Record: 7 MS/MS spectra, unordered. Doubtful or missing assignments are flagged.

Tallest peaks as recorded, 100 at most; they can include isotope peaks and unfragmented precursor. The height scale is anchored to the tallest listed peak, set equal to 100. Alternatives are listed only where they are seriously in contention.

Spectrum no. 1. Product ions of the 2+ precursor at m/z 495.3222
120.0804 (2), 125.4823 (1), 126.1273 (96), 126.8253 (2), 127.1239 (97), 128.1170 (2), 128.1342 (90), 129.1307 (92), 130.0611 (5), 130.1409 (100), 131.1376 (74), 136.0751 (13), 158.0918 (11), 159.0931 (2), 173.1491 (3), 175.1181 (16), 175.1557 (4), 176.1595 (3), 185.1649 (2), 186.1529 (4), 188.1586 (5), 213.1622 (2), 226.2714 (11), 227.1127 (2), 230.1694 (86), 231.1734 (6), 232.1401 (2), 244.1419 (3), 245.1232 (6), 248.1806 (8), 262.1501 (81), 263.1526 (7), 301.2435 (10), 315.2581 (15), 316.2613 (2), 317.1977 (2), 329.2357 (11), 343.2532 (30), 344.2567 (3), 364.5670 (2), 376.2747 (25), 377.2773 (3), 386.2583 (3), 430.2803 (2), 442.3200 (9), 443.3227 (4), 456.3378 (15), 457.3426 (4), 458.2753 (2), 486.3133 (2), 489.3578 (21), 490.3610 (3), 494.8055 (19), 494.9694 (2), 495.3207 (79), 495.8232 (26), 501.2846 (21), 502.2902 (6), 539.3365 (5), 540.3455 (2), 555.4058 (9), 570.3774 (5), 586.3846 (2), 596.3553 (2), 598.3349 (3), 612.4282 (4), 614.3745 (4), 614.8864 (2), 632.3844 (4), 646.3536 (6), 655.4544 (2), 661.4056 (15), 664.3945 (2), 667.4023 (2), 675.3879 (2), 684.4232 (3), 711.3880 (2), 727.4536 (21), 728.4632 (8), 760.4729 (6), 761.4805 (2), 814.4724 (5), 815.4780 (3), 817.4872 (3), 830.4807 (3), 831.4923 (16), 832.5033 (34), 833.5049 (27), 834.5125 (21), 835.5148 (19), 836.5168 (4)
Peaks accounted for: nothing assigned
Peptide: unknown

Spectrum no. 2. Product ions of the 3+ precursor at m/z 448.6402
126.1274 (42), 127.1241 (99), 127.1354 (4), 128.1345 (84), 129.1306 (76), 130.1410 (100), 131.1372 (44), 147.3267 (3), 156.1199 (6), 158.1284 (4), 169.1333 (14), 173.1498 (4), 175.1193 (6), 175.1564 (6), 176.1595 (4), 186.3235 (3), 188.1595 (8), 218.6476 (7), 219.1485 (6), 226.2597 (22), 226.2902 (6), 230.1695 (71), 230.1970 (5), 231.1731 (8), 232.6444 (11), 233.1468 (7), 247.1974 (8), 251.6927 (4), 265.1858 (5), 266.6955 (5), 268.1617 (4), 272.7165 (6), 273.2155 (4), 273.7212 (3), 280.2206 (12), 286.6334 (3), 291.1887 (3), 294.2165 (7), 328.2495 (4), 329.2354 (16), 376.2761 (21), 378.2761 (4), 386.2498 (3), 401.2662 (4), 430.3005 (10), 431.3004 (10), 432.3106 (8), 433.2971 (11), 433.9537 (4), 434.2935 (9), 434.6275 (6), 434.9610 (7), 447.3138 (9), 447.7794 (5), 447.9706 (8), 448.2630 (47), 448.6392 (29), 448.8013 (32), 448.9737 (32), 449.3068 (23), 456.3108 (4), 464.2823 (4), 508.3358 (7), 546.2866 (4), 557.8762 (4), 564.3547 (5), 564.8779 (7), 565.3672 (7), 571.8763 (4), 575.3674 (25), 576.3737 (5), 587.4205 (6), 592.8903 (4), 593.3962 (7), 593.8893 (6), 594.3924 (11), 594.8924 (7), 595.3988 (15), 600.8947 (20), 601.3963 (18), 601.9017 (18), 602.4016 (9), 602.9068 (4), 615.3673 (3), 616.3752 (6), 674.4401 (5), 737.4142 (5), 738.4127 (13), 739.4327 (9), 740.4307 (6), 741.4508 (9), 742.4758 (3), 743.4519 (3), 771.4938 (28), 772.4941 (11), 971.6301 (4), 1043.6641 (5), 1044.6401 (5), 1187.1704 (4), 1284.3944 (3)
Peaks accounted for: nothing assigned
Peptide: no reliable match

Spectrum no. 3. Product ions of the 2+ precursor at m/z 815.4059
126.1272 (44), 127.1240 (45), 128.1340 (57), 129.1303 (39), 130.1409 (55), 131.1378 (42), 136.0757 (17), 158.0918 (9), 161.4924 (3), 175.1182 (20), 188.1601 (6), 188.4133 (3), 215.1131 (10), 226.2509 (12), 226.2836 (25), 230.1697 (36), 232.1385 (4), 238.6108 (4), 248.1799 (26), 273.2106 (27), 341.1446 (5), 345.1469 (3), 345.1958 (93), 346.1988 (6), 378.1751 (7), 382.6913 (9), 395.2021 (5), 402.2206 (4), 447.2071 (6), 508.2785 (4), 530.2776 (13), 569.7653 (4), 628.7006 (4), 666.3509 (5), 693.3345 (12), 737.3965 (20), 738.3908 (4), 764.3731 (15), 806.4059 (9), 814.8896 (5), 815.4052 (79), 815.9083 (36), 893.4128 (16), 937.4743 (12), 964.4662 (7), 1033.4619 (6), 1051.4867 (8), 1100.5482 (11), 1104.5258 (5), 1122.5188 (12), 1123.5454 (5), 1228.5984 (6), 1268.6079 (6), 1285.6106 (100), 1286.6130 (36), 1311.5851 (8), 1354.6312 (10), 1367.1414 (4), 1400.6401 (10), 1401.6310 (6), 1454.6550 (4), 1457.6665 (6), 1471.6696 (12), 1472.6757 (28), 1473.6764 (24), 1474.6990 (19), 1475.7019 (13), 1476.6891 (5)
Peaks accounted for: nothing assigned
Peptide: unidentified

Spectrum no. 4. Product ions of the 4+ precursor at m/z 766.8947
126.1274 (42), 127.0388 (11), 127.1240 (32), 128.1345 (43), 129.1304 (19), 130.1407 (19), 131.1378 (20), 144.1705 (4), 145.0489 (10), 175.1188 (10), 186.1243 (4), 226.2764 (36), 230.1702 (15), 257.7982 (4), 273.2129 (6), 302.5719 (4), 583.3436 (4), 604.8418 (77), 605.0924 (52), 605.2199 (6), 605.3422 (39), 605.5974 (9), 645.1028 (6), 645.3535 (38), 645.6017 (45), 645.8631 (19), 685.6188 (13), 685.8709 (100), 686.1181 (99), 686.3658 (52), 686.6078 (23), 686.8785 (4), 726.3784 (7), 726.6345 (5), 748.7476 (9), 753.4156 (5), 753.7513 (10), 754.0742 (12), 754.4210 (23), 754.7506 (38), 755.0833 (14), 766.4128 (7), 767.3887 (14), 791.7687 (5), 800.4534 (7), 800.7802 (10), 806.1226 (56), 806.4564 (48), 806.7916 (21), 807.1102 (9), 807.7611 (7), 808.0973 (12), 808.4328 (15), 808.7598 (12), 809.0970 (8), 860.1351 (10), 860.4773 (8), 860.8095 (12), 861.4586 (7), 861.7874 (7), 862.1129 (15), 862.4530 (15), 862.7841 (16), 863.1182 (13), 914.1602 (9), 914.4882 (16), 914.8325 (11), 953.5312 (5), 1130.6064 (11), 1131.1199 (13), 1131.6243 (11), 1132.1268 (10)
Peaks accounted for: nothing assigned
Peptide: unidentified

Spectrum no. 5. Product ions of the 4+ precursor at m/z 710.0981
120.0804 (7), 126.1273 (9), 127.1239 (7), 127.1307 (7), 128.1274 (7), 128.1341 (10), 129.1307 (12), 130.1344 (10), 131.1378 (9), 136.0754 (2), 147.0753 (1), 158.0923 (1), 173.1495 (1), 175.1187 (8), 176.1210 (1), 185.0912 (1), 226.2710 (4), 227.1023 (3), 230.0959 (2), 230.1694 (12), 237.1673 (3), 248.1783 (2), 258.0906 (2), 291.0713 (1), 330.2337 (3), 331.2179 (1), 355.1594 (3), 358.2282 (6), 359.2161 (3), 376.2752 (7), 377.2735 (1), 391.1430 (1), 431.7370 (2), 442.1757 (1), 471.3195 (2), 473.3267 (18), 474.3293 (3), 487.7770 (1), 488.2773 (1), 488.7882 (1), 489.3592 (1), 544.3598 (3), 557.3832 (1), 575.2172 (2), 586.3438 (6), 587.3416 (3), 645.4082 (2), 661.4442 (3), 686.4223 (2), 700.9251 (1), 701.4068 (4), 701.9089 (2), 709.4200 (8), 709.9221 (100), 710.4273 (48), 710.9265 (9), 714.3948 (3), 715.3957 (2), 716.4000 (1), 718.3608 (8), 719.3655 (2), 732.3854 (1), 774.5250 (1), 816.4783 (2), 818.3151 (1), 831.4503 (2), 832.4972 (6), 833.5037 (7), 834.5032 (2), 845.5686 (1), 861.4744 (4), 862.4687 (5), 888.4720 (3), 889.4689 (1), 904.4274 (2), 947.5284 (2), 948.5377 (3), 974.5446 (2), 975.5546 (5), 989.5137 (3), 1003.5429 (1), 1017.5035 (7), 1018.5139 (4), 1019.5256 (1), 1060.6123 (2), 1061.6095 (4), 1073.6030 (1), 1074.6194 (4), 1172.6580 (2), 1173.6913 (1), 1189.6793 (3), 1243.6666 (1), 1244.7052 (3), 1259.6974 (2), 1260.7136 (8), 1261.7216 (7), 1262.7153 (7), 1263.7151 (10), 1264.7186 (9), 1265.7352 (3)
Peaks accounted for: nothing assigned
Peptide: no reliable match

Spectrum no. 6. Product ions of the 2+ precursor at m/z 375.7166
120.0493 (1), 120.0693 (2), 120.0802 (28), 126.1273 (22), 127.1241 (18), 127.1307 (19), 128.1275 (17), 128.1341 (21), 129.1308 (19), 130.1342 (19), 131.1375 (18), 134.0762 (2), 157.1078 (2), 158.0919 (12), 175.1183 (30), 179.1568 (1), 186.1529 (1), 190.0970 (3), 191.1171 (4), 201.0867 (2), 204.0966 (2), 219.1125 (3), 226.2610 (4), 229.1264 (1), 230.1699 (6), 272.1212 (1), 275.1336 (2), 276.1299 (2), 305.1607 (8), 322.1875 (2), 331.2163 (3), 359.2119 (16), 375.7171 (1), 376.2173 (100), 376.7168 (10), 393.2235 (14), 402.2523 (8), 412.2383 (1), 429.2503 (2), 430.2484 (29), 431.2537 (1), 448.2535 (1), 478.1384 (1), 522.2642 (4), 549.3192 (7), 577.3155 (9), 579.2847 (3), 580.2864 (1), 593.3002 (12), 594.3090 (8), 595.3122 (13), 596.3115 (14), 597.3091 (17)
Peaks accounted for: nothing assigned
Peptide: no reliable match

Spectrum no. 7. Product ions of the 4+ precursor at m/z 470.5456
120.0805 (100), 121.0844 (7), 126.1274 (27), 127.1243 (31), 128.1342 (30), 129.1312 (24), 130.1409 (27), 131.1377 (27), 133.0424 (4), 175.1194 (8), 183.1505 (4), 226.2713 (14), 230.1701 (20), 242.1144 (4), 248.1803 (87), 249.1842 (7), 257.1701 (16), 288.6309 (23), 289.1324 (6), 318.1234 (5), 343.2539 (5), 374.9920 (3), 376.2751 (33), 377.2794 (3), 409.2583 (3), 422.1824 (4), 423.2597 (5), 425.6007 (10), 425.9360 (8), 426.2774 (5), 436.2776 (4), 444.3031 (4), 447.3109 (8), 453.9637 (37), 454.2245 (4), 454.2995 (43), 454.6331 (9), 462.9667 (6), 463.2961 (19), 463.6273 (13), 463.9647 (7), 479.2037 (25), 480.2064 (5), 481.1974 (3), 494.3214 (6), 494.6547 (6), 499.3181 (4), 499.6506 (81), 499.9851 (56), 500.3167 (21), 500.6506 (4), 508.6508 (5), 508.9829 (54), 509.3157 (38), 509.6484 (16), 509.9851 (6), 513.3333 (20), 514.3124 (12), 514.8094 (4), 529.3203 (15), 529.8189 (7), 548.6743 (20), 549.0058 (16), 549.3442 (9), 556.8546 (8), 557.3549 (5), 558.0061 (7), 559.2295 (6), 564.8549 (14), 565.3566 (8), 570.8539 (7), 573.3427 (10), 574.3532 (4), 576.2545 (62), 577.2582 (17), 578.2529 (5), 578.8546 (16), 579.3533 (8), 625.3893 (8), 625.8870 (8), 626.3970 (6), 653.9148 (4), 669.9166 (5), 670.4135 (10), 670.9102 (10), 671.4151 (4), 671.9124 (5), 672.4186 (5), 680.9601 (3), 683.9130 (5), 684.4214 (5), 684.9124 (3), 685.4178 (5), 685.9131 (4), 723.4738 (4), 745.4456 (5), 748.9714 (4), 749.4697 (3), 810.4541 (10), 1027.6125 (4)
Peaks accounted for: nothing assigned
Peptide: unknown

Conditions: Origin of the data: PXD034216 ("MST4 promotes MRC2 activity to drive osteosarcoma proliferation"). The sample analysed here came from Homo sapiens. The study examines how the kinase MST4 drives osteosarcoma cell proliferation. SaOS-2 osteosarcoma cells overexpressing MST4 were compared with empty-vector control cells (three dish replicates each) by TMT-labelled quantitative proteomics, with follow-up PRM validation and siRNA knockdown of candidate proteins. Cell pellets lysed in SDT buffer, FASP trypsin digestion, TMT 6-plex labelling, high-pH reverse-phase fractionation, nanoLC C18 separation, Orbitrap data-dependent top10 HCD acquisition in positive mode. Sample conditions: strain: SaOS-2; material: osteosarcoma cells; tmt mix: MST4 overexpression and empty vector control, three replicates each. The protein sample was treated with trypsin for digestion. The peptide ions were fragmented by HCD; the mass spectrometer was Orbitrap Fusion.